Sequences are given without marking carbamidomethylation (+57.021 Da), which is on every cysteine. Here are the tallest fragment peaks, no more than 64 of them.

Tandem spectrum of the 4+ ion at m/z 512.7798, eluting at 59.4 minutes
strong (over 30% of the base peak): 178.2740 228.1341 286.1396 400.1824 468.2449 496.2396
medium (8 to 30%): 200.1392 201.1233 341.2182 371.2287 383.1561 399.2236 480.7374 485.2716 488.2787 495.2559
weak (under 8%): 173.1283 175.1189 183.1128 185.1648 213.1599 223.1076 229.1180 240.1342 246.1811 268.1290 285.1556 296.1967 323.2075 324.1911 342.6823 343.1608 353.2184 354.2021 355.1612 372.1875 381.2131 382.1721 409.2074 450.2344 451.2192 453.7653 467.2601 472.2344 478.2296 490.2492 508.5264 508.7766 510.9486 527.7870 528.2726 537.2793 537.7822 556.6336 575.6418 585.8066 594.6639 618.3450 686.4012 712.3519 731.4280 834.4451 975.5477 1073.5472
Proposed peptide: N(-17.03)GLLHGHFTLPFLKDEVK [65%]
Peak identities: y_8++ (488.28) | b_9++ (480.74) | b_3 (268.13) | a_3 (240.13) | y_2 (246.18) | b_7 (712.35) | y_5 (618.35) | y_8 (975.55) | b_4 (381.21) | precursor-NH3++++ (508.53) | y_13+++ (510.95) | b_10++ (537.28) | a_4 (353.22) | y_4 (490.25) | y_14++ (834.45) | precursor-NH3++++ isotope (508.78) | y_14+++ (556.63) | b_10 (1073.55) | y_6 (731.43) | y_4-H2O (472.23) | b_10-H2O++ (528.27) | b_11++ (585.81)

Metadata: The protease used was trypsin. Analysis was carried out on Orbitrap Fusion Lumos.